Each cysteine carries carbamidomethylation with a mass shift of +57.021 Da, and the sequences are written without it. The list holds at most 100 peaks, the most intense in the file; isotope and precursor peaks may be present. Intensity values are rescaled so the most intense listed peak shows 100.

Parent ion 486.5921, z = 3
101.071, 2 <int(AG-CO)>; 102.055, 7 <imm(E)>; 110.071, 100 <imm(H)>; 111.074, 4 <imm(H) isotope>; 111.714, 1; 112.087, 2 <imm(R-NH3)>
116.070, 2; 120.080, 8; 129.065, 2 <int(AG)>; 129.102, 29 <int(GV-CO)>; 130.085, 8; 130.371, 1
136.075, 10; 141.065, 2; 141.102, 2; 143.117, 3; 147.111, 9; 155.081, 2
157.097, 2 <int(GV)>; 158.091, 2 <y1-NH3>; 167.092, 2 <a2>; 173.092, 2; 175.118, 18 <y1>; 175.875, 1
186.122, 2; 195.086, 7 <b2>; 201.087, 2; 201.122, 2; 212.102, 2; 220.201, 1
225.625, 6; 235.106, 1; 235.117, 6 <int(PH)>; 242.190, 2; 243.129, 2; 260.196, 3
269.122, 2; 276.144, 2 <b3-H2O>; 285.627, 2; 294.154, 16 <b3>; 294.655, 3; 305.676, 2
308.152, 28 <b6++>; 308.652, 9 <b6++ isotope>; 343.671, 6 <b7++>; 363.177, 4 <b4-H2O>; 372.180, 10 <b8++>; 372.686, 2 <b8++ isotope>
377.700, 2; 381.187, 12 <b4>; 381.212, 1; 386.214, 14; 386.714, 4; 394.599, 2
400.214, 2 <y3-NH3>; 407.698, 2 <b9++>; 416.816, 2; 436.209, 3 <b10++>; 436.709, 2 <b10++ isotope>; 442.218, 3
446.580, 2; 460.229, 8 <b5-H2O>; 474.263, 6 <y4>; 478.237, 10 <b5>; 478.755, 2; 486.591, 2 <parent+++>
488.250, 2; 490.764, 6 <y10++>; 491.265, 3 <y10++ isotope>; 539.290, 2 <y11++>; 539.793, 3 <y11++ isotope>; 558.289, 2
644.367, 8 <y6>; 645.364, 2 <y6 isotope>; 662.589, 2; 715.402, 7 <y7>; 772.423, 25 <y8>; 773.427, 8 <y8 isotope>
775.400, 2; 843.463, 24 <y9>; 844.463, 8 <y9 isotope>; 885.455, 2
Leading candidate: HGVSPHAGAGIGLER
ID confidence: 99%
Next best: none found
Formula: C62H100N22O19 | Precursor error: +0.7 ppm | Bond coverage: 11 of 14

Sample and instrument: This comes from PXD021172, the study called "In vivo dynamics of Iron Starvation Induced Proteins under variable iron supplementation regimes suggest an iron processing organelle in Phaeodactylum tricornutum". The sample derives from Phaeodactylum tricornutum. Recorded for this sample: material: cells. The proteins were cleaved with trypsin. The spectra were recorded on Q Exactive Plus.